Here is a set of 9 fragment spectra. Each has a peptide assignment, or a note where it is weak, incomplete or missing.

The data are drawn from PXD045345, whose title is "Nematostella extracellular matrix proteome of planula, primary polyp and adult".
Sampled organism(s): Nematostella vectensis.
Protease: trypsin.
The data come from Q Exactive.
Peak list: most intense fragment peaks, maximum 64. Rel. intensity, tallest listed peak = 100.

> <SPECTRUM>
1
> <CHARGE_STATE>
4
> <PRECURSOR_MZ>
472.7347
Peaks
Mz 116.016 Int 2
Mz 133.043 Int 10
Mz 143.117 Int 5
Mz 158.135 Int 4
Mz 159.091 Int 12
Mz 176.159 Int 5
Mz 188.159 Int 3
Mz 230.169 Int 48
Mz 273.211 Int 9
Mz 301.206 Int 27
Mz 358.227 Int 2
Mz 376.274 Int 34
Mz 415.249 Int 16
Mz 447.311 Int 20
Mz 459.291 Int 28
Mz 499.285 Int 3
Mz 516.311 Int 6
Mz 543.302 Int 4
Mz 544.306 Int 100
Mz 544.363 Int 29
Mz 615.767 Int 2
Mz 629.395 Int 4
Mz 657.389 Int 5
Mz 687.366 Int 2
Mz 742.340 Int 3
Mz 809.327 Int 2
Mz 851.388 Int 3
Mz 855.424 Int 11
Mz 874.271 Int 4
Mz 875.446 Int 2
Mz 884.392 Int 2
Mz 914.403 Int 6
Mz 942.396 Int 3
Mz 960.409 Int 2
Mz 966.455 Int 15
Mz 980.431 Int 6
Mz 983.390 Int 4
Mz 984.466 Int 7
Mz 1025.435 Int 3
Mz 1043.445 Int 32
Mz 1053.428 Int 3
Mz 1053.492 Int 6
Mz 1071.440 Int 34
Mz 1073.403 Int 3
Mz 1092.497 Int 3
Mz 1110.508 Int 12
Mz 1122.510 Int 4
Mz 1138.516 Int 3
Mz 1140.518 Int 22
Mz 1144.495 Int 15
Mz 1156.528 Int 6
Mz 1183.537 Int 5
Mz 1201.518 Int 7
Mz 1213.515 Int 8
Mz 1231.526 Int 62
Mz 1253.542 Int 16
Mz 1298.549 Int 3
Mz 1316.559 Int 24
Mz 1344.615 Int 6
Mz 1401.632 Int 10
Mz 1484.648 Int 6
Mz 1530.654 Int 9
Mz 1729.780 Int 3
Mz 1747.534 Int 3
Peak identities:
133.043 immonium C(cam)
159.091 immonium W
230.169 tag ion
273.211 a1+
301.206 b1+
376.274 y1+
447.311 y2+
459.291 a2+
516.311 a3+
544.306 b3+
544.363 y3+
629.395 a4+
657.389 b4+
687.366 y4-NH3+
966.455 y6-H2O+
984.466 y6+
1043.445 a7+
1053.428 b7-H2O+
1071.440 b7+
1144.495 y7+
1213.515 y8-H2O+
1231.526 y8+
1344.615 y9+
1401.632 y10+
Leading candidate: (tmt)-AWGISC(cam)ELC(cam)PAK(tmt) with a calcium ion in place of two protons (+37.947 Da) (unlocalised)
ID confidence: probable, 90%
Could also be: none found
Protein: Uncharacterized protein (NEMVEDRAFT_v1g212, A7SBZ1)

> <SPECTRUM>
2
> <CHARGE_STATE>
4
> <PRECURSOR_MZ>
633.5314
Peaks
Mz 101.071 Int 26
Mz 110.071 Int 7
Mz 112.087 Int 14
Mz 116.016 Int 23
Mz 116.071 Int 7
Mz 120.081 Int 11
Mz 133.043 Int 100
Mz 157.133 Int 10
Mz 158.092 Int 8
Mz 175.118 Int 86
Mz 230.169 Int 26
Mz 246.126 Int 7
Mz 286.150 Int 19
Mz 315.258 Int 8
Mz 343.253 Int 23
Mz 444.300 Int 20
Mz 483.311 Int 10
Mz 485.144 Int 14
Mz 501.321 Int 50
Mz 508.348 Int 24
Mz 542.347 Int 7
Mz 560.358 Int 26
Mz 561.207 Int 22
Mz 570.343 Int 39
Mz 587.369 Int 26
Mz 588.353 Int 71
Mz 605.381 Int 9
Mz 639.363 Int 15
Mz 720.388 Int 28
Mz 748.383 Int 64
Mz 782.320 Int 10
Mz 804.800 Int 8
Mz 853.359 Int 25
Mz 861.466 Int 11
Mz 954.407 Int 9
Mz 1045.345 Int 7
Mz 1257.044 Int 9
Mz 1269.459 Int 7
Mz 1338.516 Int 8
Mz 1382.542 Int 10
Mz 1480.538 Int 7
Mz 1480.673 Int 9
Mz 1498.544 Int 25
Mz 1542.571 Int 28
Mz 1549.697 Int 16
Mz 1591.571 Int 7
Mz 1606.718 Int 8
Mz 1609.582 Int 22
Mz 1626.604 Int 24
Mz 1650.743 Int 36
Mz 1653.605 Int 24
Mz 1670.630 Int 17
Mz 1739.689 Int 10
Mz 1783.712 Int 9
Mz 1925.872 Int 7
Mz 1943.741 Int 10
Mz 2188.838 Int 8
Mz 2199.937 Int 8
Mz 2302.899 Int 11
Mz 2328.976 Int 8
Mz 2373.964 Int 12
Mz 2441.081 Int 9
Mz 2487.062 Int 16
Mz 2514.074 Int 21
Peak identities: no assignments
Leading candidate: no reliable match

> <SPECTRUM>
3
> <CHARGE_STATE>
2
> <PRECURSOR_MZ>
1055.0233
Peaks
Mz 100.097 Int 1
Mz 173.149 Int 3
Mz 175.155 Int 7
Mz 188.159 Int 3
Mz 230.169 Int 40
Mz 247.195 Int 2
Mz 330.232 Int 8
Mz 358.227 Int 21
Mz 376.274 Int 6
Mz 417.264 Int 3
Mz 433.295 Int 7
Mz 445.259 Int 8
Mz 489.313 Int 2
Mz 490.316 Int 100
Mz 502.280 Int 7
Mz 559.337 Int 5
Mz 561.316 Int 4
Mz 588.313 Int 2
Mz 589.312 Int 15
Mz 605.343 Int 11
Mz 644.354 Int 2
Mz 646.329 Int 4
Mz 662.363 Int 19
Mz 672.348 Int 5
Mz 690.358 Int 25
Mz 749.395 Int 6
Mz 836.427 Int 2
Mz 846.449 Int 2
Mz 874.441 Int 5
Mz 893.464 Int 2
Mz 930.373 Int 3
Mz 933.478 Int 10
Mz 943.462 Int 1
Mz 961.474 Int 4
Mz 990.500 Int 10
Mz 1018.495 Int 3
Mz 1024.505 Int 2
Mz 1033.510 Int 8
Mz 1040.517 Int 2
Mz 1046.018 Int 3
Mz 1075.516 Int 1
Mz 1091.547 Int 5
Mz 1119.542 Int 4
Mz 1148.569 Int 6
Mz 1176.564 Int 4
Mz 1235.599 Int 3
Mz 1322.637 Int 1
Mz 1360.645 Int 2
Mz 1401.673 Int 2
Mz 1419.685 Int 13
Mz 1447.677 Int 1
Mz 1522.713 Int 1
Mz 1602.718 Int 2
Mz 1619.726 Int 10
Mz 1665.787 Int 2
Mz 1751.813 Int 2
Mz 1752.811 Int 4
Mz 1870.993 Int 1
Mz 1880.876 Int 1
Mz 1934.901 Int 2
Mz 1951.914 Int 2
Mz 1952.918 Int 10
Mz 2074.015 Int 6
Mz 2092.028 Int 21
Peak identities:
230.169 tag ion
330.232 a1+
358.227 b1+
376.274 y1+
417.264 a2+
433.295 y2+
445.259 b2+
490.316 y3+
502.280 b3+
561.316 a4+
588.313 y4-NH3+
589.312 b4+
605.343 y4+
662.363 y5+
672.348 b5-H2O+
690.358 b5+
749.395 y6+
836.427 y7+
846.449 a7+
874.441 b7+
933.478 y8+
943.462 b8-H2O+
961.474 b8+
990.500 y9+
1018.495 b9+
1046.018 parent-H2O++
1091.547 y10+
1119.542 b10+
1148.569 y11+
1176.564 b11+
1235.599 y12+
1322.637 y13+
1360.645 b13+
1401.673 y14-H2O+
1419.685 y14+
1447.677 b14+
1619.726 b16+
1751.813 y18+
Leading candidate: (tmt)-QSGSTPSSGTGPSSGN(deam)GGK(tmt)
ID confidence: secure, 99%
Could also be: none found
Formula: C79[13C]8H143N23[15N]2O35; Bonds covered: 18 of 18; Protein: Trypsin-containing gene product B (trypsinB, A0A1T4JH32); Order taken from the database: none

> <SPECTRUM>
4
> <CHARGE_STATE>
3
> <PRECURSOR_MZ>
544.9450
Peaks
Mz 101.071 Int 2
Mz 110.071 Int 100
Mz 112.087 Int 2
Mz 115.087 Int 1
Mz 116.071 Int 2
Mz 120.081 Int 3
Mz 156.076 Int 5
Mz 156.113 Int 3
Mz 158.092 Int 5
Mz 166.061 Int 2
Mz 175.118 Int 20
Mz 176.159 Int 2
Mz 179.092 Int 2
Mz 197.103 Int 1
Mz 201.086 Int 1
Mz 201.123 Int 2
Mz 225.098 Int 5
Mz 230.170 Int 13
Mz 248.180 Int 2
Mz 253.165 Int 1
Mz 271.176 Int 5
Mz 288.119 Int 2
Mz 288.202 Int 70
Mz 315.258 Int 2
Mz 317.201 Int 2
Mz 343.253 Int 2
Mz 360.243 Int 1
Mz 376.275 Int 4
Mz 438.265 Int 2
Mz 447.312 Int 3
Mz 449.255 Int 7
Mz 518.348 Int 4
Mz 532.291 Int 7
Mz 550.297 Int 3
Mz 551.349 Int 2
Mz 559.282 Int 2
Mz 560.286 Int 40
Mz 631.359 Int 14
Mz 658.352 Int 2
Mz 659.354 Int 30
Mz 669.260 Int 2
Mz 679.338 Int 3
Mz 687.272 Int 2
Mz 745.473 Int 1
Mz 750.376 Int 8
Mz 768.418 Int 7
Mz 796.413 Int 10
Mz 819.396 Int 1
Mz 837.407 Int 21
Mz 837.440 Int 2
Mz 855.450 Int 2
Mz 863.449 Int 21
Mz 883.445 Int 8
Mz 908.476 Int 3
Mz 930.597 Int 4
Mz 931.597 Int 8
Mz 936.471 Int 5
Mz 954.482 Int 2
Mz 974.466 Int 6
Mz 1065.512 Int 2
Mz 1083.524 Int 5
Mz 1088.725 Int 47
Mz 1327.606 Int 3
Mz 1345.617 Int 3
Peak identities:
101.071 immonium Q
110.071 immonium H
112.087 immonium R-NH3
120.081 immonium F
158.092 y1-NH3+
175.118 y1+
197.103 internal HS-CO
201.086 internal AE
225.098 internal HS
230.170 tag ion
271.176 y2-NH3+
288.119 internal SAE
288.202 y2+
317.201 b1+
532.291 a3+
550.297 y4+
560.286 b3+
631.359 a4+
659.354 b4+
679.338 y5+
750.376 y6+
768.418 a5+
796.413 b5+
819.396 y7-H2O+
837.407 y7+
855.450 a6+
883.445 b6+
936.471 b7-H2O+
954.482 b7+
974.466 y8+
1065.512 b8-H2O+
1083.524 b8+
1327.606 b10-H2O+
1345.617 b10+
Leading candidate: (tmt)-SDQVHSAEFDLR
ID confidence: secure, 99%
Could also be: none found
Formula: C67[13C]4H110N19[15N]O24; Bonds covered: 9 of 11; Protein: Pyruvate dehydrogenase E1 component subunit alpha (NEMVEDRAFT_v1g233533, A7SRY1); Order taken from the database: D2-Q3, F9-D10

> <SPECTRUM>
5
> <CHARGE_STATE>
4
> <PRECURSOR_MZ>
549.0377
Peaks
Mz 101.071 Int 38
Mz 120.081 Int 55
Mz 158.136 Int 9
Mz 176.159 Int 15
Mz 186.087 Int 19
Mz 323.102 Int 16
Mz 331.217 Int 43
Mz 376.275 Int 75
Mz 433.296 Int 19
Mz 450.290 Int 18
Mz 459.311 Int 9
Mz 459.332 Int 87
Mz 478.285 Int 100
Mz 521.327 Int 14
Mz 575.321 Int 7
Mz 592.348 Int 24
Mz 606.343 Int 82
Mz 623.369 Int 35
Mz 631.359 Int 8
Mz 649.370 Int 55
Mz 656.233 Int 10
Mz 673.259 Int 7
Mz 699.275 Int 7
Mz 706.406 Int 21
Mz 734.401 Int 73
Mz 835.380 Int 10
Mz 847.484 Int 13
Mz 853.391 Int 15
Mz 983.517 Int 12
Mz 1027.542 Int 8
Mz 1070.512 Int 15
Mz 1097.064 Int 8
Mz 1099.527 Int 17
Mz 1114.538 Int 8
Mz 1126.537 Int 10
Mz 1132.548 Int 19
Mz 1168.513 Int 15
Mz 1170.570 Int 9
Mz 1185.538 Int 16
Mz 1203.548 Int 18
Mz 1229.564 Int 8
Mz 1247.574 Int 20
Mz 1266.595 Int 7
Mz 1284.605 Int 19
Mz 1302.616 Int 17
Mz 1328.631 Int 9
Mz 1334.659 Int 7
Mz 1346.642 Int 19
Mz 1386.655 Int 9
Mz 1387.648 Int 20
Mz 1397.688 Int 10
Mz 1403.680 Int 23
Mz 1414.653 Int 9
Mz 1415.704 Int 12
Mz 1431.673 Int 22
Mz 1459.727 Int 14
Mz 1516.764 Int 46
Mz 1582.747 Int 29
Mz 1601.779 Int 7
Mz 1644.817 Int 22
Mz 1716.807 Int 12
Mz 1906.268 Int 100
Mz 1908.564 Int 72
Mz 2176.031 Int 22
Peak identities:
101.071 immonium Q
120.081 immonium F
186.087 internal GQ
331.217 b1+
376.275 y1+
450.290 a2+
459.311 y2-H2O+
478.285 b2+
521.327 a3+
575.321 y3-NH3+
592.348 y3+
606.343 b4+
631.359 y4-H2O+
649.370 y4+
706.406 a5+
734.401 b5+
847.484 b6+
1097.064 parent++
1099.527 b8+
1170.570 b9+
1229.564 y9-H2O+
1247.574 y9+
1328.631 y10-H2O+
1346.642 y10+
1403.680 a11+
1414.653 b11-NH3+
1431.673 b11+
1459.727 y11+
1601.779 b13+
1644.817 y13+
1716.807 b14+
Leading candidate: (tmt)-TFAGQLVDAFNIGDTK(tmt) with a calcium ion in place of two protons (+37.947 Da); the site is not settled
ID confidence: probable, 90%
Could also be: none found

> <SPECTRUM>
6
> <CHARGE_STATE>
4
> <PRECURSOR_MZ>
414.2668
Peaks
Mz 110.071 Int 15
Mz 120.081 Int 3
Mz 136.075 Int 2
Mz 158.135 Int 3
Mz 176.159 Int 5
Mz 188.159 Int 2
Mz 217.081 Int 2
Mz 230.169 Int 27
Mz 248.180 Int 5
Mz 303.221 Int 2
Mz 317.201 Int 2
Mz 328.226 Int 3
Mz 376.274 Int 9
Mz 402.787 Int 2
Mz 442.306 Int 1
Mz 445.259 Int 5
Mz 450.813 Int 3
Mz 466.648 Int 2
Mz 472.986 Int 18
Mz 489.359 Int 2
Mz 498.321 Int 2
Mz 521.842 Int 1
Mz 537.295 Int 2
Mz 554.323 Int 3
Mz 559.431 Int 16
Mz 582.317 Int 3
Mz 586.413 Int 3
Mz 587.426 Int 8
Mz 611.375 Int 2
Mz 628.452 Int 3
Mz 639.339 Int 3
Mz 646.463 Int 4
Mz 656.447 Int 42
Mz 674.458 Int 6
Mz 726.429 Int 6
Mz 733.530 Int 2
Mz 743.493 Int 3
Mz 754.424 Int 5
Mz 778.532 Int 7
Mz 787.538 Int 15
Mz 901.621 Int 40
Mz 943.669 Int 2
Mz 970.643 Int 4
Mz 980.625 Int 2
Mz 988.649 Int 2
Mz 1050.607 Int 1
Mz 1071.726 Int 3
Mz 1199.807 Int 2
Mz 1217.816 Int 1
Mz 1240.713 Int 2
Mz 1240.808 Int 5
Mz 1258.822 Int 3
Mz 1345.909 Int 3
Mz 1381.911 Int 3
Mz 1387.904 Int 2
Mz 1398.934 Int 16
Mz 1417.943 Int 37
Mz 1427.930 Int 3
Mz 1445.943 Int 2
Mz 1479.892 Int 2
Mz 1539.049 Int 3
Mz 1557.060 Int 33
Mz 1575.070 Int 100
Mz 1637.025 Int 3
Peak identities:
110.071 immonium H
230.169 tag ion
317.201 b1+
376.274 y1+
445.259 b2+
489.359 y2+
554.323 a3+
582.317 b3+
586.413 y3+
639.339 b4+
943.669 y4+
1050.607 b6-NH3+
1071.726 y6+
Leading candidate: (tmt)-SQHGAK(tmt)PLK(tmt) with an M+1 precursor
ID confidence: probable, 90%
Could also be: none found
Formula: C66[13C]12H132N17[15N]3O18; Bonds covered: 8 of 8; Protein: SCP domain-containing protein (NEMVEDRAFT_v1g207412, A7S660); Order taken from the database: none

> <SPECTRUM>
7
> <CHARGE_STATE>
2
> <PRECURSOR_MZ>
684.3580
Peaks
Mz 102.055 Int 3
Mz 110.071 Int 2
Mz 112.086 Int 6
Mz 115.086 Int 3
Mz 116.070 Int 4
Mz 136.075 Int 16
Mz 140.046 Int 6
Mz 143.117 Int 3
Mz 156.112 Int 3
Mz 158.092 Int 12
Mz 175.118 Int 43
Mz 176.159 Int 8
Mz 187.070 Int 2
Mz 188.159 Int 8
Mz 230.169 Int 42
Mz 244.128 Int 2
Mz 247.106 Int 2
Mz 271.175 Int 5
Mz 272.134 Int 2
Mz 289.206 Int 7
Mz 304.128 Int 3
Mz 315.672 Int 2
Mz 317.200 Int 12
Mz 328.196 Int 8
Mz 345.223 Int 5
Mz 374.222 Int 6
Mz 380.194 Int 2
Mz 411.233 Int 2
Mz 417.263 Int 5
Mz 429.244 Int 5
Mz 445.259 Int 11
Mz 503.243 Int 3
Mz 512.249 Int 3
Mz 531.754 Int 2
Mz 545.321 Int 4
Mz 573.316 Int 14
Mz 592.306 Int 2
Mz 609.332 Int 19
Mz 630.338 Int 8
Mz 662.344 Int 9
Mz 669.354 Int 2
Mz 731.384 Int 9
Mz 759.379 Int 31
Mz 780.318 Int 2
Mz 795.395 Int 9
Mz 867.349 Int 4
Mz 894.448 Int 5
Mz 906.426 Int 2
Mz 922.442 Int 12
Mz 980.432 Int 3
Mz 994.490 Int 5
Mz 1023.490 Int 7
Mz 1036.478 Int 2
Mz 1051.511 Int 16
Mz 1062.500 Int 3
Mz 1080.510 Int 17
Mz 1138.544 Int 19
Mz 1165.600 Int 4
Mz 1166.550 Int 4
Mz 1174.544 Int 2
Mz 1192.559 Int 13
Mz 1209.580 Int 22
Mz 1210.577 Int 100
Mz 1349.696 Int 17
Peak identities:
102.055 immonium E
112.086 immonium R-NH3
136.075 immonium Y
158.092 y1-NH3+
175.118 y1+
187.070 internal GE
230.169 tag ion
271.175 y2-NH3+
289.206 a1+
317.200 b1+
328.196 y3-NH3+
345.223 y3+
374.222 b2+
417.263 a3+
429.244 y4-NH3+
445.259 b3+
545.321 a4+
573.316 b4+
592.306 y5-NH3+
609.332 y5+
630.338 b5+
731.384 a6+
759.379 b6+
795.395 y7+
894.448 a7+
906.426 y8-NH3+
922.442 b7+
994.490 y9+
1023.490 b8+
1051.511 y10+
1062.500 b9-H2O+
1080.510 b9+
Leading candidate: (tmt)-SGAQGEYTGLR
ID confidence: secure, 99%
Could also be: none found
Formula: C55[13C]4H95N16[15N]O20; Bonds covered: 10 of 10; Order taken from the database: none

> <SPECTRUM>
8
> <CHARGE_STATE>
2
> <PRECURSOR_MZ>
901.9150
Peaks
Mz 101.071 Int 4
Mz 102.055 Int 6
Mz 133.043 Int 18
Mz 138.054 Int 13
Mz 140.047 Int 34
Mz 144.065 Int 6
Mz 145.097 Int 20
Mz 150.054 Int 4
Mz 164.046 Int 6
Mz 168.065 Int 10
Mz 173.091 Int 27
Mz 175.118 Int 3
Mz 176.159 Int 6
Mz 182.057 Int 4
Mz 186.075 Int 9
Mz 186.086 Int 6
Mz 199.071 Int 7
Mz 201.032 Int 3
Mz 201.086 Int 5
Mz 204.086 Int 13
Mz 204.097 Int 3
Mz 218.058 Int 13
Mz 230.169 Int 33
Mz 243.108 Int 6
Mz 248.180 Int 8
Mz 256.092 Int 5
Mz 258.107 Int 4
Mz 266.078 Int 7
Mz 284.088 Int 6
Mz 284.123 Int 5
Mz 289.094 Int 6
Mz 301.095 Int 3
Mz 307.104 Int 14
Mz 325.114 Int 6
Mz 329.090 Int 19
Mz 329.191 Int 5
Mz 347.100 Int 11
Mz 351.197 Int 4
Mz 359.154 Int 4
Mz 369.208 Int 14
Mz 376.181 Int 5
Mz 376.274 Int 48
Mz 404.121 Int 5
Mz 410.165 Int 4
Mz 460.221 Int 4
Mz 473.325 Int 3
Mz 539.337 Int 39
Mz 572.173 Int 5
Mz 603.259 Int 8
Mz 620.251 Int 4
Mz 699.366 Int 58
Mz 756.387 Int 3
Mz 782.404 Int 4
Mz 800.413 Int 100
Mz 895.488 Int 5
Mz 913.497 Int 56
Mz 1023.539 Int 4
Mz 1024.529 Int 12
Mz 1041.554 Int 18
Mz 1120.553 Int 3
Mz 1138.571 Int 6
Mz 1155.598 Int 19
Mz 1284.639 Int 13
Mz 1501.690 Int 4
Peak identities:
101.071 immonium Q
102.055 immonium E
133.043 immonium C(cam)
145.097 a2+
173.091 b2+
201.086 internal AE
218.058 internal GC(cam)
230.169 tag ion
243.108 internal NQ
258.107 internal AEG
284.123 b3-H2O+
329.090 internal EGC(cam)-H2O
347.100 internal EGC(cam)
359.154 b4+
376.274 y1+
404.121 internal C(cam)EN
539.337 y2+
699.366 y3+
782.404 y4-H2O+
800.413 y4+
895.488 y5-H2O+
913.497 y5+
1023.539 y6-H2O+
1024.529 y6-NH3+
1041.554 y6+
1138.571 y7-NH3+
1155.598 y7+
1284.639 y8+
1501.690 y10+
Leading candidate: TAEGC(cam)ENQLTC(cam)YK(tmt)
ID confidence: secure, 99%
Could also be: none found
Formula: C71[13C]4H120N19[15N]O27S2; Bonds covered: 11 of 12; Protein: Uncharacterized protein (NEMVEDRAFT_v1g240988, A7RVK1); Order taken from the database: T1-A2

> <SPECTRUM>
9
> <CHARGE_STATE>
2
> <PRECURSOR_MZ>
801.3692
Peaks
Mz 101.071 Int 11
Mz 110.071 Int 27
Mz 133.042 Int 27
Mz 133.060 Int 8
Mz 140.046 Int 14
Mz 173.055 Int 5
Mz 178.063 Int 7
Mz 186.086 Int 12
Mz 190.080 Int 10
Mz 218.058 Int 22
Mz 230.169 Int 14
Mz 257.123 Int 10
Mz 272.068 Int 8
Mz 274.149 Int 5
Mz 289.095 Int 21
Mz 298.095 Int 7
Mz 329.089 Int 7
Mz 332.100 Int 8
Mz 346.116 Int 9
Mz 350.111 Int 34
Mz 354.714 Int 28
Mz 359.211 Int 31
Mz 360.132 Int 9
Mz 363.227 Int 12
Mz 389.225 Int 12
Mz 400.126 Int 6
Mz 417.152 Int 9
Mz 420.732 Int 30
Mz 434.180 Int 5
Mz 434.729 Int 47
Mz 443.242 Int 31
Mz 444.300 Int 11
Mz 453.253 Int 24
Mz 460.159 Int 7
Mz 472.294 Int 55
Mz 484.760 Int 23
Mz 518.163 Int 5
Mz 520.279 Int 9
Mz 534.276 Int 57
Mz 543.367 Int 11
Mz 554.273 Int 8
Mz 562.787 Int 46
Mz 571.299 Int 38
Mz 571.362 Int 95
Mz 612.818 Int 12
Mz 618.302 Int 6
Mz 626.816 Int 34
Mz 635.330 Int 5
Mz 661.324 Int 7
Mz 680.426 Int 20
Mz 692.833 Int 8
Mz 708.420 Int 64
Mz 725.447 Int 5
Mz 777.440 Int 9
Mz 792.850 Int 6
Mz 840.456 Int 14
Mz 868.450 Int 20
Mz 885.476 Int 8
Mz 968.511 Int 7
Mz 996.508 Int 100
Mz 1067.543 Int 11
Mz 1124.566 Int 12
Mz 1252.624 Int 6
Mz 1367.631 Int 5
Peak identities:
101.071 immonium Q
110.071 immonium H
133.042 immonium C(cam)
133.060 y1+
173.055 y2-NH3+
186.086 internal GQ
190.080 y2+
218.058 internal C(cam)G
230.169 tag ion
257.123 internal QAG
289.095 internal C(cam)Q
298.095 internal HC(cam)
332.100 y3-H2O+
346.116 internal GQC(cam)
350.111 y3+
359.211 b1+
360.132 internal C(cam)QA
417.152 internal C(cam)QAG
444.300 a2+
460.159 y4-H2O+
472.294 b2+
518.163 y5-NH3+
534.276 b7++
543.367 a3+
554.273 b8-NH3++
562.787 b8++
571.362 b3+
618.302 b9-NH3++
626.816 b9++
680.426 a4+
708.420 b4+
792.850 parent-NH3++
840.456 a5+
868.450 b5+
968.511 a6+
996.508 b6+
1067.543 b7+
1124.566 b8+
1252.624 b9+
Leading candidate: (tmt)-EIVHC(cam)QAGQC(cam)GN
ID confidence: secure, 99%
Could also be: none found
Formula: C61[13C]4H105N20[15N]O22S2; Bonds covered: 11 of 11; Order taken from the database: none